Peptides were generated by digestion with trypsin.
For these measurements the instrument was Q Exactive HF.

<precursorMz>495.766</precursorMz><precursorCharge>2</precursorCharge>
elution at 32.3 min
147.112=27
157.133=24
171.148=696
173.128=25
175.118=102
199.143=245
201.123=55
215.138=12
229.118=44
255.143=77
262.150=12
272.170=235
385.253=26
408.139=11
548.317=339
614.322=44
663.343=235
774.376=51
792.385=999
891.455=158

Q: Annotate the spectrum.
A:
mz,ion
792.385,y(6)
171.148,a(2)
548.317,y(4)
199.143,b(2)
663.343,y(5)
272.170,y(2)
891.455,y(7)
175.118,y(1)
255.143,y(2)-17
201.123,int VE-28
774.376,y(6)-18
229.118,int VE
385.253,y(3)
408.139,int EDY

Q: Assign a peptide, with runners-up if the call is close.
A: VVEDYIPR - almost certain, 99%